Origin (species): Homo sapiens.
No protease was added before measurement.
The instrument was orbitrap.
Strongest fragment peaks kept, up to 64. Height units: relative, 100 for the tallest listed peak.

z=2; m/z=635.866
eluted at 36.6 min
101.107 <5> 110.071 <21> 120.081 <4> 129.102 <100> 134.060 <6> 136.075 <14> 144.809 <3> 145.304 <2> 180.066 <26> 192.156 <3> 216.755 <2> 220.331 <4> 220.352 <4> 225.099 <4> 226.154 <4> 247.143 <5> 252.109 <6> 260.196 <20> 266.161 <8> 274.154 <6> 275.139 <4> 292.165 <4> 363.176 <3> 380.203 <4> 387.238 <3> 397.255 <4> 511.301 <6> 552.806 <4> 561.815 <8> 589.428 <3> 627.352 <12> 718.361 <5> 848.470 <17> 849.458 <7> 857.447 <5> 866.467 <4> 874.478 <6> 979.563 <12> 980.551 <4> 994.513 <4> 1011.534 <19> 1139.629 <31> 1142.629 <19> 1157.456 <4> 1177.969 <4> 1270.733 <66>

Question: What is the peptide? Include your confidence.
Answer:
1. KYLQQVNHKL (high)

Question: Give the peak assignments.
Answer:
  101.107 a1
  110.071 imm(H)
  136.075 imm(Y)
  252.109 internal NH
  260.196 y2
  266.161 internal HK
  274.154 b2-18
  275.139 b2-17
  292.165 b2
  380.203 internal NHK
  387.238 b3-18
  397.255 y3
  511.301 y4
  627.352 prec-17^2
  849.458 y7-17
  857.447 b7-17
  874.478 b7
  979.563 y8
  994.513 b8-17
  1011.534 b8
  1139.629 b9
  1142.629 y9
  1270.733 prec

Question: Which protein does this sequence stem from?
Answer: Sterol regulatory element-binding protein 2 (SREBF2, Q12772), residues 378 to 387.

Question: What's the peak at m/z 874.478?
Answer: m/z 874.478 represents b7, namely the first 7 residues (KYLQQVN), charge 1+.

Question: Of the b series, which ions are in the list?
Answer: b2, b7, b8 and b9.